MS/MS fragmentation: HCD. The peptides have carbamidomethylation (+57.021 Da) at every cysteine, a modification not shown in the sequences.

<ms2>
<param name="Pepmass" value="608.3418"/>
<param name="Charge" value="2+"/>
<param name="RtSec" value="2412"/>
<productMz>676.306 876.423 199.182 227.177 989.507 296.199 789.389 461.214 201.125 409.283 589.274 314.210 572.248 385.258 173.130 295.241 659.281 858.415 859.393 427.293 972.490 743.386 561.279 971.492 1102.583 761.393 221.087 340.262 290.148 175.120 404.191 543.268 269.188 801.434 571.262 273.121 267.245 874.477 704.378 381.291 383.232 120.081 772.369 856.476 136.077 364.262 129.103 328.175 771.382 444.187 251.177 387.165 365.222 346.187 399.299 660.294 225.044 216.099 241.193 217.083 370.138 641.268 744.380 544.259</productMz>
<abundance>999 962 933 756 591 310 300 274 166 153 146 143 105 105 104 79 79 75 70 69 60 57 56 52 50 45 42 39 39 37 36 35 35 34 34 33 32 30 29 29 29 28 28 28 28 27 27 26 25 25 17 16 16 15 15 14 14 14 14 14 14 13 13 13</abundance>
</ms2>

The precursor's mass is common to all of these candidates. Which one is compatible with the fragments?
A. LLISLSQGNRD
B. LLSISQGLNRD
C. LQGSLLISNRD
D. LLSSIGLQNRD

Pick A, LLISLSQGNRD. Matched b and y ions per candidate: 12 for A, 8 for B, 3 for C and 6 for D.

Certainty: 99%
Annotated peaks: 173.130 -> IS-CO internal | 199.182 -> a2 | 201.125 -> IS internal | 216.099 -> SQ internal | 227.177 -> b2 | 273.121 -> y2-NH3 | 290.148 -> y2 | 296.199 -> LIS-H2O internal | 314.210 -> LIS internal | 328.175 -> GNR internal | 340.262 -> b3 | 387.165 -> y3-NH3 | 399.299 -> a4 | 404.191 -> y3 | 409.283 -> b4-H2O | 427.293 -> b4 | 444.187 -> y4-NH3 | 461.214 -> y4 | 571.262 -> y5-H2O | 572.248 -> y5-NH3 | 589.274 -> y5 | 659.281 -> y6-NH3 | 676.306 -> y6 | 771.382 -> y7-H2O | 772.369 -> y7-NH3 | 789.389 -> y7 | 858.415 -> y8-H2O | 859.393 -> y8-NH3 | 876.423 -> y8 | 971.492 -> y9-H2O | 972.490 -> y9-NH3 | 989.507 -> y9 | 1102.583 -> y10